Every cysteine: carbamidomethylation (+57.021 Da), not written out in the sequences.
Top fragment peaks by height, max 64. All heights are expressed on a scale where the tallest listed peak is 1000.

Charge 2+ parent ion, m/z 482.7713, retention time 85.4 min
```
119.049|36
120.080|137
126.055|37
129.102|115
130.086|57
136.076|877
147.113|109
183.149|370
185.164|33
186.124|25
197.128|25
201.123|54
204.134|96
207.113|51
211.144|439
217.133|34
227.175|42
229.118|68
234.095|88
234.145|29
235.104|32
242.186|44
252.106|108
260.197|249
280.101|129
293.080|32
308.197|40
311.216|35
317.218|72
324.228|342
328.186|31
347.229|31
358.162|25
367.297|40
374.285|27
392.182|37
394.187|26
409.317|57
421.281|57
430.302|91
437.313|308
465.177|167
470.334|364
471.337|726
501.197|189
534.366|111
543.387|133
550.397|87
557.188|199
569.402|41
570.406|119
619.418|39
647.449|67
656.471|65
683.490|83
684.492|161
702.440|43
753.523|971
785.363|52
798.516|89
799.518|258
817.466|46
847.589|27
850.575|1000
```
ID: FDLEILSK 90%
Modifications: none | Formula: C45H73N9O14 | Theoretical neutral mass: 963.5277 Da | Precursor error: +0.4 ppm | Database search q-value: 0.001 | Residues the ladder does not order: L3-I5
Fragment assignments:
```
119.049|36 <none>
120.080|137 <immonium F>
126.055|37 <none>
129.102|115 <y1-H2O>
130.086|57 <y1-NH3>
136.076|877 <none>
147.113|109 <y1>
183.149|370 <none>
185.164|33 <none>
186.124|25 <none>
197.128|25 <none>
201.123|54 <none>
204.134|96 <none>
207.113|51 <none>
211.144|439 <none>
217.133|34 <none>
227.175|42 <none>
229.118|68 <none>
234.095|88 <none>
234.145|29 <y2>
235.104|32 <none>
242.186|44 <none>
252.106|108 <none>
260.197|249 <none>
280.101|129 <none>
293.080|32 <none>
308.197|40 <none>
311.216|35 <none>
317.218|72 <none>
324.228|342 <none>
328.186|31 <none>
347.229|31 <y3>
358.162|25 <none>
367.297|40 <none>
374.285|27 <none>
392.182|37 <none>
394.187|26 <none>
409.317|57 <none>
421.281|57 <none>
430.302|91 <none>
437.313|308 <none>
465.177|167 <none>
470.334|364 <none>
471.337|726 <none>
501.197|189 <none>
534.366|111 <none>
543.387|133 <none>
550.397|87 <none>
557.188|199 <none>
569.402|41 <none>
570.406|119 <none>
619.418|39 <none>
647.449|67 <none>
656.471|65 <none>
683.490|83 <none>
684.492|161 <none>
702.440|43 <y6>
753.523|971 <none>
785.363|52 <none>
798.516|89 <none>
799.518|258 <none>
817.466|46 <y7>
847.589|27 <none>
850.575|1000 <none>
```

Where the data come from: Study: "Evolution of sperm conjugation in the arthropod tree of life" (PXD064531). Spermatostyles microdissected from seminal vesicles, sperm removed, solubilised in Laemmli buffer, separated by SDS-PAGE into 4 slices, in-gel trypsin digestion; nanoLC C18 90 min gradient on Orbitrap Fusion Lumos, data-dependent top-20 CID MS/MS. The sample: organism: Cuerna striata; material: spermatostyles (pooled from several males); extract: SDS-PAGE gel slice, in-gel tryptic digest; fraction: gel slice 3. The digestion used trypsin. Spectrometer: Orbitrap Fusion Lumos.